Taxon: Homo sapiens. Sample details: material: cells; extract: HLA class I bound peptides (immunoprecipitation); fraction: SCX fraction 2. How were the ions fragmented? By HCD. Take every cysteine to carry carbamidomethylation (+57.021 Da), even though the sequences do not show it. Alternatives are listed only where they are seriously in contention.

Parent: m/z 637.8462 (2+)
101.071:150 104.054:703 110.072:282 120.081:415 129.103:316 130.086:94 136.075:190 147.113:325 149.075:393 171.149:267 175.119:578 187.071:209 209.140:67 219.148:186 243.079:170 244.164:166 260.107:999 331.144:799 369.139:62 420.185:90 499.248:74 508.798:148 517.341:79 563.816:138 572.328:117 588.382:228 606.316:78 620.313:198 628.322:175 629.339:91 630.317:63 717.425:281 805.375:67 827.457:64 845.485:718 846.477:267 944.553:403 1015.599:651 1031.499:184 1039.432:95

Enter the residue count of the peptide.
11 residues long.

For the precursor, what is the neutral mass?
Computed: 1273.678 Da. Method: (m/z − 1.00728) × 2.

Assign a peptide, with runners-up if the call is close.
MQAVQEATRLK
P(correct): 99%
Other contenders: -

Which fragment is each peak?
{"b2": 260.107, "b3": 331.144, "y7": 845.485, "imm M": 104.054, "y9": 1015.599, "y8": 944.553, "y1": 147.113, "y1-H2O": 129.103, "y6": 717.425, "y5": 588.382, "b2-NH3": 243.079, "imm Q": 101.071, "y10-NH3^2": 563.816, "y10^2": 572.328, "y1-NH3": 130.086, "p-NH3^2": 629.339, "y4": 517.341, "b9-H2O^2": 499.248}

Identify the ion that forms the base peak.
Ion b2 is the peak at m/z 260.107: the first 2 residues (MQ), charge 1+.